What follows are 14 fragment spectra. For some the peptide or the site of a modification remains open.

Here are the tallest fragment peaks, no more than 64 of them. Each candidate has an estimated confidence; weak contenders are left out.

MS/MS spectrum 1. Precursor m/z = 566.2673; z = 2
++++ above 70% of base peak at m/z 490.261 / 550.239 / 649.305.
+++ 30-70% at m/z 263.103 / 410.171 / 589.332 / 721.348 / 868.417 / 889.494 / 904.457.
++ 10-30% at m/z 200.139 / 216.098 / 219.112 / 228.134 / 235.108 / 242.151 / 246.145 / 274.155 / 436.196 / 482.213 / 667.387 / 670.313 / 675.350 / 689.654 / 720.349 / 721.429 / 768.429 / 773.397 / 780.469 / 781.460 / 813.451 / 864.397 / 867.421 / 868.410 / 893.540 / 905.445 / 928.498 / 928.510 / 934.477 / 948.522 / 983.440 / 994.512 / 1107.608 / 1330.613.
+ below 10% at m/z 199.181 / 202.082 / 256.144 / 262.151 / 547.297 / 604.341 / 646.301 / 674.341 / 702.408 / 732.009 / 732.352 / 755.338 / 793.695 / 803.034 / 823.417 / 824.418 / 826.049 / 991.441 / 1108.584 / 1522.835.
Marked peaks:
y3 +TC(cam)R 436.196
y4 +N 550.239
y5 +V 649.305
y6 +A 720.349
y7 +F 867.421
b2 +FD 263.103
b3 +F 410.171
a2 235.108
y6 13C 721.348
y7 13C 868.417
Candidate sequences:
#1 FDFAVNTC(cam)R isolated at M+2, secure, 99%
PTMs: carbamidomethylation on C8 | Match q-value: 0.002

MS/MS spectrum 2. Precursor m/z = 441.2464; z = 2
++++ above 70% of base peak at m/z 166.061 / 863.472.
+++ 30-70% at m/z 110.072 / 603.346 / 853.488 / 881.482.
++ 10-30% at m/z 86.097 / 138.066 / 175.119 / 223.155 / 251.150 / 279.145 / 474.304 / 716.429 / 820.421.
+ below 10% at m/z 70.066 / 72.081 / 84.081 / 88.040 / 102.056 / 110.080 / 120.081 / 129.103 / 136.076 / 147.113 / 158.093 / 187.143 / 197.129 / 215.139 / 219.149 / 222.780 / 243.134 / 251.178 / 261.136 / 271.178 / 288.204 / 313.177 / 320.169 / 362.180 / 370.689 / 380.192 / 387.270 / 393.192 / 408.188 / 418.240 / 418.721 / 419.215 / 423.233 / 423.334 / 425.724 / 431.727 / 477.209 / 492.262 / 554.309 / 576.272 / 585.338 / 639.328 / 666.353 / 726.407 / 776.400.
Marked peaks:
y1 +R 175.119
y2 +I 288.204
y3 +V 387.270
y4 +S 474.304
y5 +E 603.346
y6 +L 716.429
b1 +(fo)-H 166.061
b2 +L 279.145
b3 +E 408.188
y1-NH3 158.093
y2-NH3 271.178
y5-H2O 585.338
b2-H2O 261.136
b4-H2O 477.209
b5-H2O 576.272
a1 138.066
a2 251.150
a3 380.192
precursor 881.482
int. LE-CO 215.139
int. LE 243.134
immonium V 72.081
immonium L/I 86.097
immonium E 102.056
immonium H 110.072
Candidate sequences:
#1 (fo)-HLESVIR, probable, 90%
PTMs: formylation on the N-terminus | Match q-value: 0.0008

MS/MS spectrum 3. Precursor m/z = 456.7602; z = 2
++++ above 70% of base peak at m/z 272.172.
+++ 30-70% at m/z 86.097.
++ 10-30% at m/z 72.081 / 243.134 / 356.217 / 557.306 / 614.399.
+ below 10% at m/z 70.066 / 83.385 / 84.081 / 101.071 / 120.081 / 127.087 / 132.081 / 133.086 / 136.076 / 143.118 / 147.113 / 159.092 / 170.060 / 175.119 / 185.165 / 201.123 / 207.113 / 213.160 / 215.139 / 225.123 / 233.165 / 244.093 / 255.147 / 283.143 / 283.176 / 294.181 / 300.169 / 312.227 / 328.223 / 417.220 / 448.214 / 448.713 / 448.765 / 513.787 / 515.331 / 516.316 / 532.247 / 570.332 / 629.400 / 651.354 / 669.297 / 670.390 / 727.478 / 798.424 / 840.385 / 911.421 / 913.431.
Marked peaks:
y1 +R 175.119
y2 +P 272.172
y5 +VAD 557.306
y6 +L 670.390
b2 +(fo)-TL 243.134
b3 +L 356.217
y2-NH3 255.147
b2-H2O 225.123
a2 215.139
a3 328.223
int. LV-CO 185.165
int. LV 213.160
immonium P 70.066
immonium V 72.081
immonium L/I 86.097
Candidate sequences:
#1 (fo)-TLLVADPR, probable, 85%
#2 other, outside chance, 15%
PTMs: formylation on the N-terminus | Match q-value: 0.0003

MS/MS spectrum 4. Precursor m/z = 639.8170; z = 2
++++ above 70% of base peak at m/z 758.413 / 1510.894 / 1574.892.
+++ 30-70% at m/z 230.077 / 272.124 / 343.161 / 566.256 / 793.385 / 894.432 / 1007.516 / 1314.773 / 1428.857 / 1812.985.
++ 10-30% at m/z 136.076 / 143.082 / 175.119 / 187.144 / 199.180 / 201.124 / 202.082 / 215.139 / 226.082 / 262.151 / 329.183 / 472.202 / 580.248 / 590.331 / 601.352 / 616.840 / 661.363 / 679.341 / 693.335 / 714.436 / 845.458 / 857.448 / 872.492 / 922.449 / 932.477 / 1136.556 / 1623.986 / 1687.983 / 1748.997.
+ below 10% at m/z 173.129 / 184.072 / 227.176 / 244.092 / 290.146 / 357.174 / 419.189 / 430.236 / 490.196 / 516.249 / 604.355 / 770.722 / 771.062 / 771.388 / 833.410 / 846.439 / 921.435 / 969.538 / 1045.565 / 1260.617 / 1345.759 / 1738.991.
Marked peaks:
y1 +R 175.119
y2 +S(fo) 290.146
y3 +E 419.189
y4 +F 566.256
y5 +L 679.341
y6 +N 793.385
y7 +T 894.432
y8 +L 1007.516
y9 +E 1136.556
b2 +AA 143.082
b3 +E 272.124
int. LTN 329.183
Candidate sequences:
#1 AAELTNLFES(fo)R, probable, 85%
#2 other, outside chance, 15%
PTMs: formylation on S10 | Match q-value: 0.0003

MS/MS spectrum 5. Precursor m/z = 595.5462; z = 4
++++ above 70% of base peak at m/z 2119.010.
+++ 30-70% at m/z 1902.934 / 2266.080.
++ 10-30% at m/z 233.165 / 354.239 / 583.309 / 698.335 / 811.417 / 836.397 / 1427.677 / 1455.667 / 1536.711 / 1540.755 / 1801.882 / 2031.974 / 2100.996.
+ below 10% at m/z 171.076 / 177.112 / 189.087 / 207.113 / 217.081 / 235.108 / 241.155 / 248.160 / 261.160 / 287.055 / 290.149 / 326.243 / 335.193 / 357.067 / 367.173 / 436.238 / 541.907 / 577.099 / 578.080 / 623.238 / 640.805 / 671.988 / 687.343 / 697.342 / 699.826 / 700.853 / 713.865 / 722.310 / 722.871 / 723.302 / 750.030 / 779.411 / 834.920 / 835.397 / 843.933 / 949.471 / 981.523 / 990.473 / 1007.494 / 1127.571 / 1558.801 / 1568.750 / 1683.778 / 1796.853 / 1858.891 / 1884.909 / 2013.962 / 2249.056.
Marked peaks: -
Candidate sequences: no confident match

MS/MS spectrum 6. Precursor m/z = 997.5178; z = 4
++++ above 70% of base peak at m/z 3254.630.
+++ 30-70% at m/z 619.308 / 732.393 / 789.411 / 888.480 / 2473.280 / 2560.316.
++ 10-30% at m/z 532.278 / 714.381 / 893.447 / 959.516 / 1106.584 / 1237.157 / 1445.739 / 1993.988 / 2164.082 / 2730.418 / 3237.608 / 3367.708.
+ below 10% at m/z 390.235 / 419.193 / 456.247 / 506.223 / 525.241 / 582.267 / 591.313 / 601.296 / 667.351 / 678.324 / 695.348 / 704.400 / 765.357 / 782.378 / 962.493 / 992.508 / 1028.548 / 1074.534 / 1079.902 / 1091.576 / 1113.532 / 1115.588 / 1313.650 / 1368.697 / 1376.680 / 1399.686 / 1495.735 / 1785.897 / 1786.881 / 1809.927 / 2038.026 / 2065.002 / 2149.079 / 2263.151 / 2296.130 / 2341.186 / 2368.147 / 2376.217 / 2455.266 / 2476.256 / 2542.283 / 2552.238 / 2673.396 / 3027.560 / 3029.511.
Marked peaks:
y4 390.235
y8 789.411
y9 +V 888.480
y10 +A 959.516
y11 +F 1106.584
y14 +PNQ 1445.739
y17 +PQD 1785.897
y17^2+ 893.447
y19 +AH 1993.988
y20 +A 2065.002
y21 +V 2164.082
y22 +V 2263.151
y23 +L 2376.217
y24 +P 2473.280
y24^2+ 1237.157
y25 +S 2560.316
y26 +L 2673.396
y27 +G 2730.418
y30 +GNQ 3029.511
b5 456.247
b6 +Y 619.308
b7 +L 732.393
b13 1313.650
b29 3027.560
b32 +AVG 3254.630
b33 +L 3367.708
y24-H2O 2455.266
y25-H2O 2542.283
b6-H2O 601.296
b7-H2O 714.381
b32-NH3 3237.608
a6 591.313
a7 704.400
int. PSAY 419.193
int. PQGNQ 525.241
int. PSAYL 532.278
int. PQGNQG 582.267
Candidate sequences:
#1 ISPSAYLPQGNQGLSPLVVAAHPQDPNQFAVGLNDGSVK isolated at M+1, secure, 99%
PTMs: none | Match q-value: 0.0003

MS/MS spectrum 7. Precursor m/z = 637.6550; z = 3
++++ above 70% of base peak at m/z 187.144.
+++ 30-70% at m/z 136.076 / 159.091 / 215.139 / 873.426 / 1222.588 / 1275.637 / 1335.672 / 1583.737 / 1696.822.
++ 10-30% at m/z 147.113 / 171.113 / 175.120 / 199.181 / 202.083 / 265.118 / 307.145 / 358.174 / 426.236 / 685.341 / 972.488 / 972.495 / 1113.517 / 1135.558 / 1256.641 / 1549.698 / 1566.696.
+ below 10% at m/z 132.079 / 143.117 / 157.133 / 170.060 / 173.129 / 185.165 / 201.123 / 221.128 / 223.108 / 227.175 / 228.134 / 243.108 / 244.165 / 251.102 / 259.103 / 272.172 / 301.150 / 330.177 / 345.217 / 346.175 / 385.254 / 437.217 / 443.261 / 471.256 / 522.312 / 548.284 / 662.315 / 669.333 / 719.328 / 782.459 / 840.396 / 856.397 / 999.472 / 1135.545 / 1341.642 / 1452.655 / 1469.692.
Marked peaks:
y1 +K 147.113
y2 +C(cam) 307.145
y4 +QL 548.284
y7 +WQH 999.472
y8 +N 1113.517
y10 +S(fo)L 1341.642
y11 +Q 1469.692
y12 +N 1583.737
y13 +I 1696.822
b2 +TL 215.139
b6 685.341
y10-H2O^2+ 662.315
y11-NH3 1452.655
y12-NH3 1566.696
y13-NH3^2+ 840.396
a2 187.144
immonium W 159.091
Candidate sequences:
#1 TLINQS(fo)LNWQHQLC(cam)K, probable, 85%
#2 other, outside chance, 15%
PTMs: formylation on S6 and carbamidomethylation on C14 | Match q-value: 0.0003

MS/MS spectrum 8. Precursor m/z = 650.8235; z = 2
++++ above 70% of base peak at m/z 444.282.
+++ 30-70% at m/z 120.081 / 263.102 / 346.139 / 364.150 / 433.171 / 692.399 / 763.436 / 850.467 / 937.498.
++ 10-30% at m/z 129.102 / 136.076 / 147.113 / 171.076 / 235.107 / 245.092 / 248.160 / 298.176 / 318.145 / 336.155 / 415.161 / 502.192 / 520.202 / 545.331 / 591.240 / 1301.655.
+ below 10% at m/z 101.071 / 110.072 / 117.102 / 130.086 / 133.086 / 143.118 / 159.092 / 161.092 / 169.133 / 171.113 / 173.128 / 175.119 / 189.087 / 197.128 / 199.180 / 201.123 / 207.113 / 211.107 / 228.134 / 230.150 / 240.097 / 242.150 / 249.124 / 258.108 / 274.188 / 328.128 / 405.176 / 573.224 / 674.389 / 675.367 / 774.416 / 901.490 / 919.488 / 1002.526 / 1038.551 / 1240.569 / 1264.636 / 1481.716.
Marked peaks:
y1 +K 147.113
y2 +T 248.160
y4 +PV 444.282
y5 +T 545.331
y6 +F 692.399
y7 +A 763.436
y8 +S 850.467
y9 +S 937.498
y10 +T 1038.551
b2 +(fo)-SF 263.102
b3 +T 364.150
y1-H2O 129.102
y1-NH3 130.086
y2-H2O 230.150
y6-H2O 674.389
y6-NH3 675.367
y9-H2O 919.488
b2-H2O 245.092
b3-H2O 346.139
b4-H2O 433.171
b5-H2O 520.202
b6-H2O 591.240
a2 235.107
a3 336.155
int. TS-CO 161.092
int. PV-CO 169.133
int. TS-H2O 171.076
int. VT-CO 173.128
int. TS 189.087
int. PV 197.128
int. VT 201.123
int. FT 249.124
int. TPV 298.176
immonium F 120.081
Candidate sequences:
#1 (fo)-SFTSSAFTPVTK, probable, 90%
PTMs: formylation on the N-terminus | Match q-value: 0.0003

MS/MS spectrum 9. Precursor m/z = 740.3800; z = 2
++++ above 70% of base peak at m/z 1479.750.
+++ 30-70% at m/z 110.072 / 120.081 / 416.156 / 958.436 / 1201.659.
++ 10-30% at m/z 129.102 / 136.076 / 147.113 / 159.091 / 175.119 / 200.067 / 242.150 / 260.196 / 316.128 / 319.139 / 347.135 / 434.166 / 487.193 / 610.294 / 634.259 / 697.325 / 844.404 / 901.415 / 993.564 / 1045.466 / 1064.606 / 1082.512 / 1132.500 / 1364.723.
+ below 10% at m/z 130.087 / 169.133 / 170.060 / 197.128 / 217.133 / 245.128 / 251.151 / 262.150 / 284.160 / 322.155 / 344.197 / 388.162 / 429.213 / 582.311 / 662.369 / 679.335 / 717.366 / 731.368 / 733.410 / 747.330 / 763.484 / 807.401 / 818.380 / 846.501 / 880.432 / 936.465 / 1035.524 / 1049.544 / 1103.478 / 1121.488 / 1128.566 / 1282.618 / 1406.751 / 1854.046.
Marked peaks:
y1 +K 147.113
y2 +I 260.196
y6 662.369
y7 +A 733.410
y8 +L 846.501
y9 +F 993.564
y10 +A 1064.606
y11 +H 1201.659
y12 +Y 1364.723
b3 +(fo)-SYH 416.156
b4 +A 487.193
b5 +F 634.259
b7 +LA 818.380
b10 +SES 1121.488
y1-H2O 129.102
y1-NH3 130.087
b10-H2O 1103.478
a3 388.162
precursor-H2O^2+ 731.368
precursor 1479.750
immonium H 110.072
immonium F 120.081
immonium Y 136.076
Candidate sequences:
#1 (fo)-SYHAFLASESVIK, uncertain, 60%
#2 S(fo)YHAFLASESVIK, outside chance, 25%
The fragments leave the site open.
Protein: Large ribosomal subunit protein uL1y (RPL10AB, P59230) | Location: 105-117

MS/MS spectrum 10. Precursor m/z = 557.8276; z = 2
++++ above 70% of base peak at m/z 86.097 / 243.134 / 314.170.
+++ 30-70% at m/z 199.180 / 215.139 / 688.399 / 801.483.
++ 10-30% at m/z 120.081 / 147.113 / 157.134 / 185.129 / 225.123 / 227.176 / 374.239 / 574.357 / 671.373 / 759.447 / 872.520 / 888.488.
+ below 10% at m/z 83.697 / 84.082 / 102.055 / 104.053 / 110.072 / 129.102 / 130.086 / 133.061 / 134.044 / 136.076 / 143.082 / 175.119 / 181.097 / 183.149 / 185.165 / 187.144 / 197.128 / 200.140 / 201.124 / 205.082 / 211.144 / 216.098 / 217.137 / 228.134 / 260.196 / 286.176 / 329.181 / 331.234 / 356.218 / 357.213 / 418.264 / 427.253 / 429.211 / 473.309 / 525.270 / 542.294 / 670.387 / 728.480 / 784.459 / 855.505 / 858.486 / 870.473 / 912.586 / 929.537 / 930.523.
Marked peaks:
y1 +K 147.113
y2 +L 260.196
y3 +N 374.239
y4 +V 473.309
y5 +T 574.357
y6 +N 688.399
y7 +L 801.483
y8 +A 872.520
b2 +(fo)-TI 243.134
b3 +A 314.170
b4 +L 427.253
y1-H2O 129.102
y1-NH3 130.086
y3-NH3 357.213
y6-H2O 670.387
y6-NH3 671.373
y7-NH3 784.459
b2-H2O 225.123
a1 102.055
a2 215.139
a3 286.176
int. IA-CO 157.134
int. IA 185.129
int. LN-CO 200.140
int. TV 201.124
int. NT 216.098
int. LN 228.134
int. LNT 329.181
int. NTVN 429.211
immonium K-NH3 84.082
immonium L/I 86.097
Candidate sequences:
#1 (fo)-TIALNTVNLK, favoured, 80%
#2 T(fo)IALNTVNLK, outside chance, 5%
The fragments leave the site open.

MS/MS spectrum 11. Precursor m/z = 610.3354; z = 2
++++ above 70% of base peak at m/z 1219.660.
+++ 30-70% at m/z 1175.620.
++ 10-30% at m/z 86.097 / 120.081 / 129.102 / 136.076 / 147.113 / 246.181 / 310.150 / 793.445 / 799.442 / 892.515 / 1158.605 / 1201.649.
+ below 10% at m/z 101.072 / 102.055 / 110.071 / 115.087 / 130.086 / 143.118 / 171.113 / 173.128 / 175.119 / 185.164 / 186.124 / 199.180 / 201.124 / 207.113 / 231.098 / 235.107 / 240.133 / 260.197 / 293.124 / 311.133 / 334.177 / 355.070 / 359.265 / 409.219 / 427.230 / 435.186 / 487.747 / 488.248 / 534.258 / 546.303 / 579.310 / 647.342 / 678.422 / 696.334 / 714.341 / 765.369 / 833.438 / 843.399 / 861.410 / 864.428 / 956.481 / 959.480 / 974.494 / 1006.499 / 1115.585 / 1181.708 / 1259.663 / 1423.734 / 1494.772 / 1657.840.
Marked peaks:
y1 +K 147.113
y2 +V 246.181
y3 +I 359.265
y6 +TAF 678.422
y7 +D 793.445
y8 +V 892.515
b4 427.230
b7 +DTA 714.341
b8 +F 861.410
b9 +I 974.494
b9^2+ 487.747
y1-H2O 129.102
y1-NH3 130.086
b3-H2O 310.150
b3-NH3 311.133
b4-H2O 409.219
b7-H2O 696.334
b8-H2O 843.399
b9-H2O 956.481
precursor 1219.660
int. DTAF 435.186
immonium L/I 86.097
immonium F 120.081
b9^2+ 13C 488.248
Candidate sequences:
#1 (fo)-NGKVDTAFIVK, probable, 90%
PTMs: formylation on the N-terminus

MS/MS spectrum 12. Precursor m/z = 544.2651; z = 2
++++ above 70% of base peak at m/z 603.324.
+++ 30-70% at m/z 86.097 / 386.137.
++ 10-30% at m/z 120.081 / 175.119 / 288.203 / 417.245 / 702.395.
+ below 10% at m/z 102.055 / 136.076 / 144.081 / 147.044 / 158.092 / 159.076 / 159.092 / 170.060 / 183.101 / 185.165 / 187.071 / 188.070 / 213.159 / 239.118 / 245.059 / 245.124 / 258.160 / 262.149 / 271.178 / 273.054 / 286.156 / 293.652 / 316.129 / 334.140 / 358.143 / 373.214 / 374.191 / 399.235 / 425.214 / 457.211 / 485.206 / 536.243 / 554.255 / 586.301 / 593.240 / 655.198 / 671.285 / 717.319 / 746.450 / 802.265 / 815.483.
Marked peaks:
y1 +R 175.119
y2 +I 288.203
y3 +E 417.245
y4 +W 603.324
y5 +V 702.395
y6 +L 815.483
b2 +C(pyrocam)E 273.054
b3 +L 386.137
b4 +V 485.206
b5 +W 671.285
y1-NH3 158.092
y2-NH3 271.178
y3-H2O 399.235
y4-NH3 586.301
y4-NH3^2+ 293.652
a2 245.059
a3 358.143
a4 457.211
int. LV-CO 185.165
int. LV 213.159
int. VW-CO 258.160
int. VW 286.156
int. WE 316.129
immonium L/I 86.097
immonium E 102.055
immonium W 159.092
Candidate sequences:
#1 C(pyrocam)ELVWEIR, favoured, 75%
#2 other, outside chance, 25%

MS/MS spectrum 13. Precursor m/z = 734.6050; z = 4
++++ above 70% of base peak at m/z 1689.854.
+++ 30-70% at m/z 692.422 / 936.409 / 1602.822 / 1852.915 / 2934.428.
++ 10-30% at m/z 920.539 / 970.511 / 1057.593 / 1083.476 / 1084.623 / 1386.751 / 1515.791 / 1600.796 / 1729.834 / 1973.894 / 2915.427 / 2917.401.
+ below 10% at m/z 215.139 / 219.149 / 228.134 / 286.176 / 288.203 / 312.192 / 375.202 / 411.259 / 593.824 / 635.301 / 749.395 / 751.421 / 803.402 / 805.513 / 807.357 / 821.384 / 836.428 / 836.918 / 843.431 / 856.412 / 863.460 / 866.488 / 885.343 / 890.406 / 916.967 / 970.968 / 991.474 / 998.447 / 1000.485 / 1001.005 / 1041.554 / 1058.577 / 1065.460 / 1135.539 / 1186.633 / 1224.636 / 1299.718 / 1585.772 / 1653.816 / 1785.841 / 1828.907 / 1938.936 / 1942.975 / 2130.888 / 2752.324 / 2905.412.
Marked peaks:
y2 +LR 288.203
y6 692.422
y7 +L 805.513
y8 +D 920.539
y9 +H 1057.593
y10 +E 1186.633
y10^2+ 593.824
y11 +L 1299.718
y12 +S 1386.751
y13 +E 1515.791
y14 +S 1602.822
y15 +S 1689.854
y16 +Y 1852.915
y17^2+ +F 1000.485
b5 635.301
b6 +W 821.384
b7 +D 936.409
b8 +F 1083.476
b17 2130.888
y13-H2O^2+ 749.395
y15-H2O^2+ 836.428
y15-NH3^2+ 836.918
b8-H2O 1065.460
Candidate sequences:
#1 (fo)-ISDKYWDFYSSESLEHDLPGHLLR, uncertain, 45%
#2 IS(fo)DKYWDFYSSESLEHDLPGHLLR, outside chance, 35%
#3 other, outside chance, 20%
The fragments leave the site open.

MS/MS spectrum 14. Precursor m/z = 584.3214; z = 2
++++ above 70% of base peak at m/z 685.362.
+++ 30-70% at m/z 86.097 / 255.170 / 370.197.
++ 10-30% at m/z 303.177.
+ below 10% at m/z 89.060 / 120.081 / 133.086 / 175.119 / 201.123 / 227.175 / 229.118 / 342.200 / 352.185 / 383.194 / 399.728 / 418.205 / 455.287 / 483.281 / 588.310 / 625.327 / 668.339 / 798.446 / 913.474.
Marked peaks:
y1 +R 175.119
y2 +Q 303.177
y3 +D 418.205
y5 +GL 588.310
y6 +P 685.362
y7 +L 798.446
y7^2+ 399.728
y8 +D 913.474
b2 +(fo)-LI 255.170
b3 +D 370.197
b4 +L 483.281
y6-NH3 668.339
b3-H2O 352.185
a2 227.175
a3 342.200
a4 455.287
int. ID-CO 201.123
int. ID 229.118
int. DLPG 383.194
immonium L/I 86.097
Candidate sequences:
#1 (fo)-LIDLPGLDQR, probable, 85%
#2 other, outside chance, 15%
PTMs: formylation on the N-terminus | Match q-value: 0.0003

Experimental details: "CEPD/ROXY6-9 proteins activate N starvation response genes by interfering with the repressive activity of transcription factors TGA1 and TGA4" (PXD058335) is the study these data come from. In terms of species, the sample is from Arabidopsis thaliana. Proximity labeling (TurboID) was used to identify proteins near the glutaredoxin-like protein ROXY9/CEPD in Arabidopsis roots, to understand how CEPDs activate nitrogen starvation response genes through TGA1/TGA4 transcription factors. Roots from UBQ10:HA2-TurboID-ROXY9 lines (cepd quadruple mutant background) and a UBQ10:HA2-TurboID control line, grown under full-nutrition or full-to-low nitrogen transfer regimes, were biotin-labeled in 4 independent experiments. Digest: trypsin. For these measurements the instrument was Q Exactive HF. The peak lists were processed by MaxQuant, which moves fragments of known charge to their 1+ m/z.